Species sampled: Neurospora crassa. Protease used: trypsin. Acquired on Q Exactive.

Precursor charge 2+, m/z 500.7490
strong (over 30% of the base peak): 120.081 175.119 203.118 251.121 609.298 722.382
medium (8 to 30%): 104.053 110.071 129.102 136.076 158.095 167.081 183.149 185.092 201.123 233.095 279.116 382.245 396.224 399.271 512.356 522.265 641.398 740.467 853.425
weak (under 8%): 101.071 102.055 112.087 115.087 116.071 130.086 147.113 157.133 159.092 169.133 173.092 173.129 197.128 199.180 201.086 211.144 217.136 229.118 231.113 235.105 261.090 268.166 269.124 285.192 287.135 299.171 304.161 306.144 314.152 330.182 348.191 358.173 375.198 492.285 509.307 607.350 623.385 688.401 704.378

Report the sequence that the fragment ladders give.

Neutral mass 999.483 Da (precursor m/z 500.7490, 2+).

y ions, from the C-terminus, starting at water plus a proton (19.018):
y1 175.119: +156.101 = R
y2 304.161: +129.042 = E
y3 375.198: +71.037 = A
y4 522.265: +147.067 = F
y5 609.298: +87.033 = S
y6 722.382: +113.084 = L/I
y7 853.425: +131.043 = M
Between the last y ion and the whole peptide (MH+): 147.07 = F

The assignment is FMLSFAER, and calculation gives its mass as 999.485 Da. Caveat: nothing in these steps tells L from I.

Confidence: almost certain, 99%
Peak identities: y1 = 175.12, y2 = 304.16, y3 = 375.20, y4 = 522.27, y5 = 609.30, y6 = 722.38, y7 = 853.43, b2 = 279.12, y2-NH3 = 287.14, y3-NH3 = 358.17, y6-H2O = 704.38, a2 = 251.12, internal AE-CO = 173.09, internal LS-CO = 173.13, internal AE = 201.09, internal LS = 201.12, internal SF = 235.11, internal SFA = 306.14, internal LSF-H2O = 330.18, internal LSF = 348.19, imm E = 102.06, imm M = 104.05, imm R-NH3 = 112.09, imm F = 120.08